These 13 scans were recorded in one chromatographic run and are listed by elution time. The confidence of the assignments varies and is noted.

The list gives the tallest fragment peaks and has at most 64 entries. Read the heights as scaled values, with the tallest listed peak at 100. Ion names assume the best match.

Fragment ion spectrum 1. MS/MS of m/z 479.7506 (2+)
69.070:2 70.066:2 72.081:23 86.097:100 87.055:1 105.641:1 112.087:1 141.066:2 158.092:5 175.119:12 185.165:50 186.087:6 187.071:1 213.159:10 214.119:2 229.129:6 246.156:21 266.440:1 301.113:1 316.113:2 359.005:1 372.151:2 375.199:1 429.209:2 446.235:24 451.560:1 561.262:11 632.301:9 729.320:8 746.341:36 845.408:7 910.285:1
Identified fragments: 175.119 y1; 246.156 y2; 375.199 y3; 446.235 y4; 561.262 y5; 632.301 y6; 746.341 y7; 845.408 y8; 213.159 b2; 158.092 y1-NH3; 229.129 y2-NH3; 429.209 y4-NH3; 729.320 y7-NH3; 185.165 a2; 186.087 internal-NA; 187.071 internal-AD; 214.119 internal-VN; 301.113 internal-NAD; 316.113 internal-DAE; 372.151 internal-NADA; 72.081 V immonium; 86.097 L/I immonium; 87.055 N immonium; 112.087 R-NH3 immonium
Shortlist:
  IVNADAEAR	0.99
Calculated monoisotopic mass: 957.4880 Da
Measured neutral mass: 957.487 Da

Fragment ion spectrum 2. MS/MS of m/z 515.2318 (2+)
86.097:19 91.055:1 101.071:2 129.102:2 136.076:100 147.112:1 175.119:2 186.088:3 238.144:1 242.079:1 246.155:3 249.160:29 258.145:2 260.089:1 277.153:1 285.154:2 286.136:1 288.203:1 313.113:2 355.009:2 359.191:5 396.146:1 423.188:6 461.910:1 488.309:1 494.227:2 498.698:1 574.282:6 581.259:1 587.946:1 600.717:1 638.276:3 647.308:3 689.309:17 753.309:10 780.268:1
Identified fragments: 147.112 y1; 423.188 y3; 494.227 y4; 581.259 y5; 638.276 y6; 753.309 y7; 277.153 b2; 129.102 y1-H2O; 258.145 y2-H2O; 359.191 y3-CH4SO; 574.282 y6-CH4SO; 689.309 y7-CH4SO; 249.160 a2; 260.089 internal-DGS; 286.136 internal-LDG; 86.097 L/I immonium; 136.076 Y immonium
Shortlist:
  YLDGSAM[+15.9949]EK	0.85
Calculated monoisotopic mass: 1028.4485 Da
Measured neutral mass: 1028.449 Da

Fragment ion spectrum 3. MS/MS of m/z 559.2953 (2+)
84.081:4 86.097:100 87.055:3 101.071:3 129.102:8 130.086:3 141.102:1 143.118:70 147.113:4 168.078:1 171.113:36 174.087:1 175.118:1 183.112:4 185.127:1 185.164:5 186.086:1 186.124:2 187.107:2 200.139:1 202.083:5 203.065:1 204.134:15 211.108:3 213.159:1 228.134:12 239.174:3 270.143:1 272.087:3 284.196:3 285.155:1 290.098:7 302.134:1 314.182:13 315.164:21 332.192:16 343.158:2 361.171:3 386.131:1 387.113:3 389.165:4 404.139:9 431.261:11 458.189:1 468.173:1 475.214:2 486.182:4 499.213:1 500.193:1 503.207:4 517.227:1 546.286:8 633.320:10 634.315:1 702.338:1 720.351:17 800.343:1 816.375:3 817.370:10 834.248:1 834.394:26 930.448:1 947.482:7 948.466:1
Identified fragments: 147.113 y1; 204.134 y2; 332.192 y3; 431.261 y4; 546.286 y5; 633.320 y6; 720.351 y7; 834.394 y8; 947.482 y9; 171.113 b2; 284.196 b3; 129.102 y1-H2O; 130.086 y1-NH3; 186.124 y2-H2O; 187.107 y2-NH3; 314.182 y3-H2O; 315.164 y3-NH3; 702.338 y7-H2O; 817.370 y8-NH3; 930.448 y9-NH3; 143.118 a2; 174.087 internal-NS-CO; 185.164 internal-VI-CO; 186.086 internal-QG; 200.139 internal-IN-CO; 202.083 internal-NS; 203.065 internal-SD; 213.159 internal-VI; 228.134 internal-IN; 272.087 internal-SSD-H2O; 285.155 internal-VQG; 290.098 internal-SSD; 302.134 internal-SDV; 343.158 internal-DVQ; 389.165 internal-SSDV; 404.139 internal-NSSD; 84.081 K-NH3 immonium; 86.097 L/I immonium; 87.055 N immonium; 101.071 Q immonium
Shortlist:
  AVINSSDVQGK	0.99
Calculated monoisotopic mass: 1116.5775 Da
Measured neutral mass: 1116.576 Da

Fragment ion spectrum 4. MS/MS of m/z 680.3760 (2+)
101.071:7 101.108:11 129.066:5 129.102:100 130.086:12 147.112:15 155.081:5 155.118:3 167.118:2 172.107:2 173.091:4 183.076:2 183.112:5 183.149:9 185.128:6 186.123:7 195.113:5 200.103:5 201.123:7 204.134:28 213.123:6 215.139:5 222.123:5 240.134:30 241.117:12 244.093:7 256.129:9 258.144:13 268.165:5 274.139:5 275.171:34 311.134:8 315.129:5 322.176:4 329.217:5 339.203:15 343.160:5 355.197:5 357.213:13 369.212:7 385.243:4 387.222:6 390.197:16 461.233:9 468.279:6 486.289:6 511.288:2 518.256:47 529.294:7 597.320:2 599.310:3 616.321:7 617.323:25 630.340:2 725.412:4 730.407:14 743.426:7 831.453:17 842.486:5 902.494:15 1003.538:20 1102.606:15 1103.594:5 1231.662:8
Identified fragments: 147.112 y1; 204.134 y2; 275.171 y3; 390.197 y4; 461.233 y5; 518.256 y6; 617.323 y7; 730.407 y8; 831.453 y9; 902.494 y10; 1003.538 y11; 1102.606 y12; 258.144 b2; 357.213 b3; 529.294 b5; 630.340 b6; 743.426 b7; 129.102 y1-H2O; 130.086 y1-NH3; 186.123 y2-H2O; 599.310 y7-H2O; 240.134 b2-H2O; 241.117 b2-NH3; 339.203 b3-H2O; 511.288 b5-H2O; 725.412 b7-H2O; 101.108 a1; 329.217 a3; 101.071 internal-GA-CO; 129.066 internal-GA; 155.081 internal-TA-H2O; 173.091 internal-TA; 183.112 internal-VT-H2O; 201.123 internal-VT; 215.139 internal-TL; 244.093 internal-GAD; 256.129 internal-TAT-H2O; 274.139 internal-TAT; 315.129 internal-GADA; 343.160 internal-VGAD; 385.243 internal-ATLV; 387.222 internal-TATL
Shortlist:
  KEVTATLVGADAGK	0.99
Calculated monoisotopic mass: 1358.7405 Da
Measured neutral mass: 1358.737 Da

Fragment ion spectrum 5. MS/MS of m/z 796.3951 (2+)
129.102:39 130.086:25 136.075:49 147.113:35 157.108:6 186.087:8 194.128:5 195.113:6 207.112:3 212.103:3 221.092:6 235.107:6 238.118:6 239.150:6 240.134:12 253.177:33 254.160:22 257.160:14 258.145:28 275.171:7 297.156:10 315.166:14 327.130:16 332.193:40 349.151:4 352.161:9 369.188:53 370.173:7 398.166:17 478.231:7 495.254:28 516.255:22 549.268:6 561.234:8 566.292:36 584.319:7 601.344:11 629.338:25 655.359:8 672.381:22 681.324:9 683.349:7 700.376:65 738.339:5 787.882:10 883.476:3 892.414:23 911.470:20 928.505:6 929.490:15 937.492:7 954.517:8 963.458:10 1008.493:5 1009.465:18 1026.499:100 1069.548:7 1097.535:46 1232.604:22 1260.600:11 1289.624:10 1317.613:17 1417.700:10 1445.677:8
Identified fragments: 147.113 y1; 275.171 y2; 332.193 y3; 495.254 y4; 566.292 y5; 681.324 y6; 738.339 y7; 892.414 y9; 963.458 y10; 254.160 b2; 369.188 b3; 516.255 b4; 629.338 b5; 700.376 b6; 911.470 b9; 1026.499 b10; 1097.535 b11; 549.268 b11(2+); 1260.600 b12; 1317.613 b13; 1445.677 b14; 129.102 y1-H2O; 130.086 y1-NH3; 257.160 y2-H2O; 258.145 y2-NH3; 315.166 y3-NH3; 478.231 y4-NH3; 352.161 b3-NH3; 683.349 b6-NH3; 1008.493 b10-H2O; 1009.465 b10-NH3; 601.344 a5; 672.381 a6; 883.476 a9; 1232.604 a12; 1289.624 a13; 787.882 prec-NH3(2+); 186.087 internal-GQ; 207.112 internal-AY-CO; 212.103 internal-PGG; 221.092 internal-YG; 235.107 internal-AY; 327.130 internal-PGGN[+0.9840]; 349.151 internal-YGQ; 398.166 internal-PGGN[+0.9840]A; 136.075 Y immonium
Shortlist:
  RPDFIAPGGN[+0.9840]AYGQK	0.99
Calculated monoisotopic mass: 1590.7791 Da
Measured neutral mass: 1590.776 Da

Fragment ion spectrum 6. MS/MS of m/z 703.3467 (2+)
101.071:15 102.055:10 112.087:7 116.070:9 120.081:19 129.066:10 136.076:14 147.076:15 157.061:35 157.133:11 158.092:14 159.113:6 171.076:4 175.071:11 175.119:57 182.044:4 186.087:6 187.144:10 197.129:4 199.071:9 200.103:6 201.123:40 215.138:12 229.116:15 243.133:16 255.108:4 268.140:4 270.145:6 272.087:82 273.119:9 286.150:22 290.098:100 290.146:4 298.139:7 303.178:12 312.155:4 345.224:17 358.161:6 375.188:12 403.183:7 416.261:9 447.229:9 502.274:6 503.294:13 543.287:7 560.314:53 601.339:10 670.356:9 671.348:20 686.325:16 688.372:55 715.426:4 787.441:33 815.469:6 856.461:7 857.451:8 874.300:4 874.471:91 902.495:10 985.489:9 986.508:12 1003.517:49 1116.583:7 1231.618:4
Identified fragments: 175.119 y1; 303.178 y2; 416.261 y3; 503.294 y4; 560.314 y5; 688.372 y6; 787.441 y7; 874.471 y8; 1003.517 y9; 1231.618 y11; 175.071 b2; 290.098 b3; 403.183 b4; 158.092 y1-NH3; 286.150 y2-NH3; 543.287 y5-NH3; 670.356 y6-H2O; 671.348 y6-NH3; 856.461 y8-H2O; 857.451 y8-NH3; 157.061 b2-H2O; 272.087 b3-H2O; 147.076 a2; 375.188 a4; 186.087 internal-QG; 201.123 internal-SI; 215.138 internal-LE-CO; 229.116 internal-DL; 243.133 internal-LE; 255.108 internal-QGS-H2O; 273.119 internal-QGS; 358.161 internal-DLE; 101.071 Q immonium; 102.055 E immonium; 112.087 R-NH3 immonium
Shortlist:
  SSDLESVQGSIQR	0.99
Calculated monoisotopic mass: 1404.6845 Da
Measured neutral mass: 1404.679 Da

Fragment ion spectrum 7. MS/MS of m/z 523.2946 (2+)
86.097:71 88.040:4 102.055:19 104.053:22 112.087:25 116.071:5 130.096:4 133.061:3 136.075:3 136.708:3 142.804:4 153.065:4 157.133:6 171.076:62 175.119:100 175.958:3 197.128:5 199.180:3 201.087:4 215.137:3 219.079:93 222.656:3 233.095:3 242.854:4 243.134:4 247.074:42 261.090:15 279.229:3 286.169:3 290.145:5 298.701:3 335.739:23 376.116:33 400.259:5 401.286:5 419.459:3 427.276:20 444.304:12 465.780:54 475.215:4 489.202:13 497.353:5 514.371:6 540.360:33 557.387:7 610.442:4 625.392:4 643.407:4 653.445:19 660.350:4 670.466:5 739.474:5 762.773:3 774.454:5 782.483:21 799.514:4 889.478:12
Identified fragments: none
Shortlist: unassigned
Measured neutral mass: 1044.575 Da

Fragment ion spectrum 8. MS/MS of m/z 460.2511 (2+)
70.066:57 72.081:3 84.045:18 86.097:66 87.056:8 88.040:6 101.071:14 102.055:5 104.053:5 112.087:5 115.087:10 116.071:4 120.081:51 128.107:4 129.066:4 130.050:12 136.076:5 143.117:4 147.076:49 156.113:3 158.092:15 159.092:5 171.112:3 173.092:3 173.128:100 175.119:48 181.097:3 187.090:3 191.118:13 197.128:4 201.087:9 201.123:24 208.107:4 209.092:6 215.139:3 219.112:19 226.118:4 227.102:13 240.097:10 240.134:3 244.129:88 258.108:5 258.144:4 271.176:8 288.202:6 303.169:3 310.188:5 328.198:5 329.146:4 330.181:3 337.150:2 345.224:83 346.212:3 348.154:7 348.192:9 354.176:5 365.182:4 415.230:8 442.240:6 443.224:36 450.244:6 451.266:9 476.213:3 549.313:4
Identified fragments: none
Shortlist: unknown
Measured neutral mass: 918.488 Da

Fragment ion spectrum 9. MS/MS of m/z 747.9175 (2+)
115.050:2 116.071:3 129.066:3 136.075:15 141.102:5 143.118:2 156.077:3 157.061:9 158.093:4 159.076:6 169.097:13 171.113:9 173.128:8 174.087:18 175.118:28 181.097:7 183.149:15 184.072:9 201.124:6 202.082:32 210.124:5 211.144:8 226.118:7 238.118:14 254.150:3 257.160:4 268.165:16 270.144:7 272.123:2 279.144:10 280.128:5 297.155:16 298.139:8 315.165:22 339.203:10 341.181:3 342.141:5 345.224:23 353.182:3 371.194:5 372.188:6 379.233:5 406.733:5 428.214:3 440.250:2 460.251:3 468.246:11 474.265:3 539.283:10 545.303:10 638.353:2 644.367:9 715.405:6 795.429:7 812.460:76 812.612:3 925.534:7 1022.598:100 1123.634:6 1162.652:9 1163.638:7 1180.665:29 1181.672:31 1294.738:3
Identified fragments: 175.118 y1; 345.224 y3; 474.265 y4; 545.303 y5; 644.367 y6; 715.405 y7; 812.460 y8; 406.733 y8(2+); 925.534 y9; 1022.598 y10; 1123.634 y11; 1180.665 y12; 202.082 b2; 315.165 b3; 372.188 b4; 158.093 y1-NH3; 257.160 y2-NH3; 795.429 y8-NH3; 1162.652 y12-H2O; 1163.638 y12-NH3; 184.072 b2-H2O; 297.155 b3-H2O; 298.139 b3-NH3; 174.087 a2; 141.102 internal-PA-CO; 143.118 internal-LG-CO; 159.076 internal-GT; 169.097 internal-PA; 171.113 internal-LG; 173.128 internal-SL-CO; 183.149 internal-PI-CO; 201.124 internal-SL; 211.144 internal-PI; 268.165 internal-PAV; 272.123 internal-AEA; 339.203 internal-PAVA; 371.194 internal-AVAE; 379.233 internal-PIPA; 468.246 internal-PAVAE; 539.283 internal-PAVAEA; 1181.672 y12 13C
Shortlist:
  NSLGTPIPAVAEAVR	0.99
Calculated monoisotopic mass: 1493.8202 Da
Measured neutral mass: 1493.820 Da

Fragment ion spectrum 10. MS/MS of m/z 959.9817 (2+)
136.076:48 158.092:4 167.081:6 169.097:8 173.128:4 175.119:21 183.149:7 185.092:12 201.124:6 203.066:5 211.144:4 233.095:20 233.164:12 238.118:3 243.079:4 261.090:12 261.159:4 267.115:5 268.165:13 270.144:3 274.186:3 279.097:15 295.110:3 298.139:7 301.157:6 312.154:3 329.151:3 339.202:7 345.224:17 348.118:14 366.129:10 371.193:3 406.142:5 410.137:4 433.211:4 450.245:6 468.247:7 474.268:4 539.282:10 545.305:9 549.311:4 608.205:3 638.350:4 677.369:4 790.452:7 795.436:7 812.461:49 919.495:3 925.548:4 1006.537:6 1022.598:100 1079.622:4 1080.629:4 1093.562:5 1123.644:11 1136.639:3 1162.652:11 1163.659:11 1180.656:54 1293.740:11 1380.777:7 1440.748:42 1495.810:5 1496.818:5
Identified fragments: 175.119 y1; 274.186 y2; 345.224 y3; 474.268 y4; 545.305 y5; 812.461 y8; 925.548 y9; 1022.598 y10; 1123.644 y11; 1180.656 y12; 1293.740 y13; 1380.777 y14; 1495.810 y15; 261.090 b2; 158.092 y1-NH3; 795.436 y8-NH3; 1162.652 y12-H2O; 243.079 b2-H2O; 406.142 b3-H2O; 608.205 b5-H2O; 233.095 a2; 169.097 internal-PA; 173.128 internal-SL-CO; 183.149 internal-PI-CO; 201.124 internal-SL; 203.066 internal-N[+0.9840]S; 211.144 internal-PI; 267.115 internal-MY-CO; 268.165 internal-PAV; 279.097 internal-YN[+0.9840]; 295.110 internal-MY; 339.202 internal-PAVA; 348.118 internal-YN[+0.9840]S-H2O; 366.129 internal-YN[+0.9840]S; 371.193 internal-AVAE; 410.137 internal-MYN[+0.9840]; 468.247 internal-PAVAE; 539.282 internal-PAVAEA; 136.076 Y immonium; 1163.659 y12-H2O 13C; 1496.818 y15 13C
Shortlist:
  EMYN[+0.9840]SLGTPIPAVAEAVR	0.90
Calculated monoisotopic mass: 1917.9506 Da
Measured neutral mass: 1917.949 Da

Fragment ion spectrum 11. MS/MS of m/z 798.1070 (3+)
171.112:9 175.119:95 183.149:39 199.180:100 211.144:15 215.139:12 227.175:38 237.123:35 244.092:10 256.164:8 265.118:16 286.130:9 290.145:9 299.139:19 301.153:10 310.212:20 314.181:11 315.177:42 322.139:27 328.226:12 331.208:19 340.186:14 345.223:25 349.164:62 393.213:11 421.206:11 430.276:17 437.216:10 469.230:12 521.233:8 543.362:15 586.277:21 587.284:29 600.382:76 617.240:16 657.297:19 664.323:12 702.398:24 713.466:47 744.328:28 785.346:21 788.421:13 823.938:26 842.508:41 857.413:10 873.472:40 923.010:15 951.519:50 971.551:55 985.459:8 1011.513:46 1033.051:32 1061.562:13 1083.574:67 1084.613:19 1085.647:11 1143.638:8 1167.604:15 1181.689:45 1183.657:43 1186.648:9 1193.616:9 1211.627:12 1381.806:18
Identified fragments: 175.119 y1; 331.208 y3; 430.276 y4; 543.362 y5; 600.382 y6; 713.466 y7; 842.508 y8; 971.551 y9; 1181.689 y11; 1381.806 y13; 788.421 y15(2+); 823.938 y16(2+); 873.472 y17(2+); 923.010 y18(2+); 951.519 y19(2+); 1033.051 y20(2+); 1083.574 y21(2+); 227.175 b2; 328.226 b3; 1011.513 b10; 1211.627 b12; 314.181 y3-NH3; 310.212 b3-H2O; 1193.616 b12-H2O; 199.180 a2; 171.112 internal-VA; 183.149 internal-PI-CO; 211.144 internal-PI; 215.139 internal-IT; 237.123 internal-TY-CO; 256.164 internal-GVV; 265.118 internal-TY; 322.139 internal-TYG; 340.186 internal-PIE; 421.206 internal-TYGV; 469.230 internal-PIEE
Shortlist:
  LITYGVVAGDVTPIEEIGLVGVR plus a sodium ion in place of a proton (+21.982 Da), site not determined	0.90
Measured neutral mass: 2391.299 Da

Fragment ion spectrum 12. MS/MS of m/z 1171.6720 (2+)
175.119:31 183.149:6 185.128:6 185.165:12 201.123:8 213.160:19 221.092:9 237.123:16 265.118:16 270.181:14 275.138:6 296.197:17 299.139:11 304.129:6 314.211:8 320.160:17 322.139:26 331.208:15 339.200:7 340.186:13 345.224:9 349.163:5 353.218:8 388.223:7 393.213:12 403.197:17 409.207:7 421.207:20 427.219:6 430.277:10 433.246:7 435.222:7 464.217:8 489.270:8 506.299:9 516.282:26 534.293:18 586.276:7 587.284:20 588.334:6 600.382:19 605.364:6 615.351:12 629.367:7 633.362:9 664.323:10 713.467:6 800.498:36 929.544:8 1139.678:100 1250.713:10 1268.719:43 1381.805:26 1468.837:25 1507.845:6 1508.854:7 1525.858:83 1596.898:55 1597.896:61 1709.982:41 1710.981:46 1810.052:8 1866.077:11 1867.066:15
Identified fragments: 175.119 y1; 331.208 y3; 430.277 y4; 600.382 y6; 713.467 y7; 213.160 b2; 314.211 b3; 534.293 b5; 633.362 b6; 296.197 b3-H2O; 516.282 b5-H2O; 615.351 b6-H2O; 185.165 a2; 506.299 a5; 605.364 a6
Shortlist:
  LVTYGVLAGDQTPIEAIGIVGVR as its M+1 isotope	0.90
Calculated monoisotopic mass: 2340.3053 Da
Measured neutral mass: 2341.329 Da (M+1 peak)

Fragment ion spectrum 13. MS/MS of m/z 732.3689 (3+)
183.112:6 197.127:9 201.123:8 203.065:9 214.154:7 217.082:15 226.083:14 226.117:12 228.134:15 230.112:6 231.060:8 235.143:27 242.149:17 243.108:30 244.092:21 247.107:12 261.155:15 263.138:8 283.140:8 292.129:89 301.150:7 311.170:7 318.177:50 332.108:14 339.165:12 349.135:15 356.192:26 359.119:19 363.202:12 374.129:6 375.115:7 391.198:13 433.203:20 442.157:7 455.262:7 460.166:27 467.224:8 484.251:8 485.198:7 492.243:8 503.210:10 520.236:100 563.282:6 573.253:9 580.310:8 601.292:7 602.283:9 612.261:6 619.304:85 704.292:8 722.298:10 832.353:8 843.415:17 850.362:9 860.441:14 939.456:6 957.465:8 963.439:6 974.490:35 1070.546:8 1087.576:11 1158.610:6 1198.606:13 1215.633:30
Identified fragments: none
Shortlist: no confident match
Measured neutral mass: 2194.085 Da

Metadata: Origin (species): Phormidium rubidum A09DM. Sample conditions: strain: A09DM; material: purified phycocyanin; extract: Trypsin/Lys-C digest. Digest: trypsin. The peptides were measured on Q Exactive.